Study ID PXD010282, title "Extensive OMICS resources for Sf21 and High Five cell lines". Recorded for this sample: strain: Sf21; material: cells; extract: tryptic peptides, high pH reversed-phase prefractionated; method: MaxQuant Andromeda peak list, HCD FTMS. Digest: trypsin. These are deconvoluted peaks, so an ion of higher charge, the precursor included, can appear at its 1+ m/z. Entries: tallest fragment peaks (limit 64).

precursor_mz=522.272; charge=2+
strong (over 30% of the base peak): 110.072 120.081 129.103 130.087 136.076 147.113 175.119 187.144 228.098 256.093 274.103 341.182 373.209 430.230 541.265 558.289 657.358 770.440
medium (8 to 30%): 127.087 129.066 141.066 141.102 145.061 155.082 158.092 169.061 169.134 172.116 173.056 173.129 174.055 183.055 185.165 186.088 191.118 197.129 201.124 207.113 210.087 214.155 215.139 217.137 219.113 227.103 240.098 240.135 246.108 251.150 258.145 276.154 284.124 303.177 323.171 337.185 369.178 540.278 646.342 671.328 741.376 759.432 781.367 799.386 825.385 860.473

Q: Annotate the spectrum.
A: y1 +K at 147.113 | y2 +E at 276.154 | y3 +P at 373.209 | y4 +G at 430.230 | y5 +Q at 558.289 | y6 +V at 657.358 | y7 +L at 770.440 | b2 +DG at 173.056 | b3 +T at 274.103 | y1-H2O at 129.103 | y1-NH3 at 130.087 | y2-H2O at 258.145 | y5-H2O at 540.278 | y5-NH3 at 541.265 | b3-H2O at 256.093 | b4-H2O at 369.178 | a2 at 145.061 | a3 at 246.108 | int(GP-CO) at 127.087 | int(GP) at 155.082 | int(QG-CO) at 158.092 | int(QG) at 186.088 | int(TL-CO) at 187.144 | int(TL-H2O) at 197.129 | int(TL) at 215.139 | int(PE) at 227.103 | int(GPE) at 284.124

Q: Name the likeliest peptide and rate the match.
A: DGTLVQGPEK
Match probability: 99%

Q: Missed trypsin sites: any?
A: No, none.

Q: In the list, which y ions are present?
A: y1, y2, y3, y4, y5, y6 and y7.